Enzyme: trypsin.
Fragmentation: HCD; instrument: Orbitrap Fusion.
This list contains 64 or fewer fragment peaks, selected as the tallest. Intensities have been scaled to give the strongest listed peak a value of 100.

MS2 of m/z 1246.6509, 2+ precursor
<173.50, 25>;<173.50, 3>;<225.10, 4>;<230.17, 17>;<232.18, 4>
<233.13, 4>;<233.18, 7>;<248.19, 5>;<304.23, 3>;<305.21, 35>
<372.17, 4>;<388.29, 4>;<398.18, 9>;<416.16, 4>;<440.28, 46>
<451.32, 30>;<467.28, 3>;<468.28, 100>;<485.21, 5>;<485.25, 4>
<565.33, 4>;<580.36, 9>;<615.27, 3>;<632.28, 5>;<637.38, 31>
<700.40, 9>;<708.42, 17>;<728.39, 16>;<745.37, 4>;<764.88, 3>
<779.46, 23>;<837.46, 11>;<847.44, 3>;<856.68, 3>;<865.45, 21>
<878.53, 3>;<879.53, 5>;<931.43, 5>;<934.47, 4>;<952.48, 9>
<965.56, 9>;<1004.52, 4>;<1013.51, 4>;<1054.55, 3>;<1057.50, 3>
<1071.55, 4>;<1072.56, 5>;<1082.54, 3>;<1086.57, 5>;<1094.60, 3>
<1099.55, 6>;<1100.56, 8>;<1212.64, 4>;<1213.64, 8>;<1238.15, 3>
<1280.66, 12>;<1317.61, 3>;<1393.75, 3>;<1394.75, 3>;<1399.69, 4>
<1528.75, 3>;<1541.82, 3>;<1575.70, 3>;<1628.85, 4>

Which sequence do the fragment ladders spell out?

With a charge of 2+, the precursor at m/z 1246.6509 amounts to 2491.287 Da as a neutral molecule.

Series: y; read from: C-terminus; start: water plus a proton (19.018):
y1 451.32: +432.30 = K(+304.21)
y2 580.36: +129.04 = E
y3 637.38: +57.02 = G
y4 708.42: +71.04 = A
y5 779.46: +71.04 = A
y6 878.53: +99.07 = V
y7 965.56: +87.03 = S
y8 1094.60: +129.04 = E
y ion 1280.66: +186.06 = a gap that may be W, or A + D, or E + G (this step gives no order)
y ion 1393.75: +113.09 = L/I
Going from the last y ion to the whole peptide (MH+): 1098.54 = a gap, left open

b-ion series, N-terminus onward, starting at 1.007 (a proton):
b1 468.28: +467.27 = Y with the terminal +304.21
b2 565.33: +97.05 = P
b3 728.39: +163.06 = Y
b4 865.45: +137.06 = H
b5 952.48: +87.03 = S
b6 1099.55: +147.07 = F
b7 1212.64: +113.09 = L/I

From these steps alone: [TMTpro]-YPYHSFL<gap 186.06>ESVAAGEK[TMTpro]. L stands for leucine or isoleucine, which have the same mass.

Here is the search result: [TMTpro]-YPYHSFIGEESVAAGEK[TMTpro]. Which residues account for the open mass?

GE weighs 186.064, for the gap of 186.06.
The peptide's calculated mass is 2491.288 Da.

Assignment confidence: confident
Annotated peaks: b1 = 468.28, a1 = 440.28, cleaved tag = 305.21, y3 = 637.38, y1 = 451.32, y5 = 779.46, b4 = 865.45, y4 = 708.42, b3 = 728.39, y10 = 1280.66, a4 = 837.46, int(PYH) = 398.18, a3 = 700.40, y7 = 965.56, y2 = 580.36, b5 = 952.48, b6 iso1 = 1100.56, b6 = 1099.55, int(PYHS) = 485.21, int(PYHSF) = 632.28, a6 iso1 = 1072.56, b5-H2O = 934.47, b2 = 565.33, int(PYHSFI) = 745.37, b7 = 1212.64, int(HSF) = 372.17, a6 = 1071.55, int(HSFI) = 485.25, int(HS) = 225.10, y6 = 878.53, y11 iso1 = 1394.75, y11 = 1393.75, prec-NH3²⁺ = 1238.15, y8 = 1094.60, b4-H2O = 847.44